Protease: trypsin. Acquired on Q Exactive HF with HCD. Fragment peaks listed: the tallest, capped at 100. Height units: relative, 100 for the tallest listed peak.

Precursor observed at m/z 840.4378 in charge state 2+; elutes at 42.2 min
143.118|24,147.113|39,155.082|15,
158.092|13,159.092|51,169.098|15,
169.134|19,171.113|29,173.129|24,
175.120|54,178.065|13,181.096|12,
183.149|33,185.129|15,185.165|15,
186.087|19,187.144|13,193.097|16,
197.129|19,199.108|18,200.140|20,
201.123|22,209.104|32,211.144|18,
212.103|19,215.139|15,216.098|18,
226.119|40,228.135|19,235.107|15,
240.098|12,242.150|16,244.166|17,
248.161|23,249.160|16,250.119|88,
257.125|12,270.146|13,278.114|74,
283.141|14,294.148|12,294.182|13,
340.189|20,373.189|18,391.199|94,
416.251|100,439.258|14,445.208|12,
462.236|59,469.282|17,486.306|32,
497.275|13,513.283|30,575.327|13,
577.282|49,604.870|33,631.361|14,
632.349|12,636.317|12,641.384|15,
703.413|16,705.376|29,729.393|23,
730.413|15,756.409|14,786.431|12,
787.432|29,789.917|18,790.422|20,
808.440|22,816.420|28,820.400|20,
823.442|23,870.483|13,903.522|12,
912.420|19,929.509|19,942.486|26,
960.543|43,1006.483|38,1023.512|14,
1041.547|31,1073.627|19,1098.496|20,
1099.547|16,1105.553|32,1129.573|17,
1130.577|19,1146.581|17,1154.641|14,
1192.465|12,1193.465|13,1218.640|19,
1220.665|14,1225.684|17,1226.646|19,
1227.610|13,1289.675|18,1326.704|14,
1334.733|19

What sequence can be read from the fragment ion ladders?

The precursor at m/z 840.4378 with charge 2+ has a neutral mass of 1678.861 Da.

In the y series, reading runs from the C-terminus and begins at water plus a proton (19.018):
y1 147.113: +128.095 = K
y2 294.148: +147.035 = M(+15.99)
y4 577.282: +283.134 = a gap, perhaps P + W
y5 705.376: +128.094 = K
y6 820.400: +115.024 = D
y7 1006.483: +186.083 = W
y8 1105.553: +99.070 = V
y9 1218.640: +113.087 = L/I
y10 1289.675: +71.035 = A
Step from the final y ion to the whole peptide (MH+): 390.19 = unidentified residues

Stepping through the b ions from the N-terminus, beginning from a proton (1.007):
b2 278.114: +277.107 = a gap, perhaps N + Y
b3 391.199: +113.085 = L/I
b4 462.236: +71.037 = A

Putting the steps together: <277.107>LALVWDK<283.134>M(+15.99)K. This is not a full sequence. L is written for L/I.

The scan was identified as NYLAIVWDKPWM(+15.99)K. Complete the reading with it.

- NY: calculated 277.106, observed 277.107
- PW: calculated 283.132, observed 283.134
The whole peptide comes to 1678.854 Da, against 1678.861 measured.

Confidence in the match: 0.99
Annotated peaks:
y1	147.113
imm(W)	159.092
a2	250.119
b2	278.114
y2	294.148
b3-H2O	373.189
b3	391.199
b4-NH3	445.208
b4	462.236
y4-CH4SO	513.283
y4	577.282
y5	705.376
y6-CH4SO	756.409
precursor-CH4SO++	808.440
y6	820.400
y7-CH4SO	942.486
y7	1006.483
y8-CH4SO	1041.547
y8	1105.553
y9-CH4SO	1154.641
y9	1218.640
y10-CH4SO	1225.684
y10	1289.675